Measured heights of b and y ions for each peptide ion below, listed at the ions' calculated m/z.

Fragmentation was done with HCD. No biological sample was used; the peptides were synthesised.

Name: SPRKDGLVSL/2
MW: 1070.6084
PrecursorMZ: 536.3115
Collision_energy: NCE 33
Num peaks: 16
132.102 32 y1
185.092 4 b2
219.134 100 y2
318.202 4 y3
321.172 3 b6++
341.193 5 b3
377.714 44 b7++
427.248 73 b8++
469.288 6 b4
470.764 32 b9++
492.795 2 y9++
584.315 20 b5
641.337 14 b6
754.421 81 b7
853.489 67 b8
940.521 8 b9

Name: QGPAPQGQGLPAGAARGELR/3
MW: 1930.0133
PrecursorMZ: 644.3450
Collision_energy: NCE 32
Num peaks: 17
175.119 3 y1
186.087 3 b2
283.140 8 b3
288.203 13 y2
354.177 5 b4
451.230 2 b5
499.281 11 y10++
555.823 2 y11++
584.333 17 y12++
648.363 8 y13++
676.873 45 y14++
740.903 13 y15++
789.429 100 y16++
824.948 7 y17++
873.474 14 y18++
901.985 4 y19++
997.554 1 y10

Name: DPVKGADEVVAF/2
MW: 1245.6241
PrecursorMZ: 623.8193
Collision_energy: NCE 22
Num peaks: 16
166.086 35 y1
237.123 100 y2
312.155 5 b3
336.192 12 y3
406.693 3 b8++
440.250 4 b4
456.227 46 b9++
505.761 92 b10++
541.280 41 b11++
568.309 3 b6
683.336 2 b7
812.378 16 b8
911.447 74 b9
935.483 1 y9
1010.515 65 b10
1081.552 13 b11

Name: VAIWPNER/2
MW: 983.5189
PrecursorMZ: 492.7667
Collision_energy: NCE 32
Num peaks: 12
171.113 23 b2
175.119 15 y1
258.132 3 y4++
284.197 9 b3
304.162 1 y2
351.172 5 y5++
418.204 3 y3
470.276 4 b4
515.257 100 y4
701.337 51 y5
814.421 19 y6
885.458 10 y7

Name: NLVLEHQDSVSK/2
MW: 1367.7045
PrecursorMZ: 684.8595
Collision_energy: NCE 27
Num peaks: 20
147.113 12 y1
228.134 76 b2
234.145 35 y2
327.203 82 b3
420.245 18 y4
440.287 12 b4
521.762 24 y9++
535.272 6 y5
569.329 12 b5
571.296 82 y10++
627.838 18 y11++
663.331 18 y6
706.388 12 b6
800.390 47 y7
929.432 53 y8
949.474 18 b8
1036.506 6 b9
1042.516 100 y9
1135.574 12 b10
1141.585 41 y10

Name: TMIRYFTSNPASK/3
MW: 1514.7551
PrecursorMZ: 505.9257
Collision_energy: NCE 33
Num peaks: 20
147.113 14 y1
201.621 2 y4++
233.095 11 b2
234.145 20 y2
251.644 2 b4++
305.182 4 y3
402.235 41 y4
502.281 6 b4
516.278 9 y5
585.799 6 y10++
603.310 19 y6
642.341 100 y11++
665.344 6 b5
704.357 18 y7
707.861 29 y12++
812.412 10 b6
913.460 2 b7
1000.492 4 b8
1014.489 5 y9
1114.535 2 b9

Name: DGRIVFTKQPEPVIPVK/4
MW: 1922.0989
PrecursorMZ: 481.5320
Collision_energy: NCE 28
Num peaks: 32
147.113 14 y1
172.121 4 y3++
228.663 2 y4++
246.181 5 y2
271.158 12 b5++
326.723 68 y6++
329.157 6 b3
343.234 68 y3
344.692 5 b6++
395.216 3 b7++
424.563 6 b11+++
439.771 1 y8++
442.241 25 b4
456.318 27 y4
456.914 3 b12+++
459.264 3 b8++
523.293 29 b9++
541.309 45 b5
555.386 9 y5
567.848 5 y10++
571.819 14 b10++
618.372 10 y11++
636.341 45 b11++
652.439 100 y6
684.867 1 b12++
688.378 10 b6
691.906 16 y12++
734.401 19 b13++
789.425 5 b7
878.535 8 y8
917.520 8 b8
1045.579 2 b9